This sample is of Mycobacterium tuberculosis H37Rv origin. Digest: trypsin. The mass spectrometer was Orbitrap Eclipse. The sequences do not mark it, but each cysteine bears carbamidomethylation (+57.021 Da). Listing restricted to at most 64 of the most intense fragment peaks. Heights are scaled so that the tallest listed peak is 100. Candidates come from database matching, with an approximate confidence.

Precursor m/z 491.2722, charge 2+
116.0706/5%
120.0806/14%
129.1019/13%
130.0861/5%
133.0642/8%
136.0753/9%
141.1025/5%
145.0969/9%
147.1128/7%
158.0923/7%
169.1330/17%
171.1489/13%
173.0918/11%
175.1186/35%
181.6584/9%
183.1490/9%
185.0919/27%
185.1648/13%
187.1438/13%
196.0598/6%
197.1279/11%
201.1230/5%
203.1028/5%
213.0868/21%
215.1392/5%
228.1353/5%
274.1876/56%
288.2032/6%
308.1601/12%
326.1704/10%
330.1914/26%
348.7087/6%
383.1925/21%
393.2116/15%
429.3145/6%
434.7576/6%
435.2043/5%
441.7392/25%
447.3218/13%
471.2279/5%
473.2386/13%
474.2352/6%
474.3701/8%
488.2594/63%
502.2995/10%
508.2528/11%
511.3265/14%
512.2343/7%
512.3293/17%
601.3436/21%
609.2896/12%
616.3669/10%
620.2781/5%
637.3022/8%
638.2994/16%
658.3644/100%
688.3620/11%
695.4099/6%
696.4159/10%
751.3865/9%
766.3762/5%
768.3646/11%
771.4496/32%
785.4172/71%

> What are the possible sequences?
{"VPPADLDVR": "99%"}

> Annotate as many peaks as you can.
175.1186 [y1], 274.1876 [y2], 502.2995 [y4], 688.3620 [y6], 785.4172 [y7], 393.2116 [y7 2+], 441.7392 [y8 2+], 197.1279 [b2], 158.0923 [y1-NH3], 169.1330 [a2], 512.2343 [int. PADLD], 609.2896 [int. PPADLD]
Likely also present: DPLGIGAANR [z=2] - 213.0868 [b2], 326.1704 [b3], 383.1925 [b4], 488.2594 [y5], 601.3436 [y6], 658.3644 [y7], 771.4496 [y8]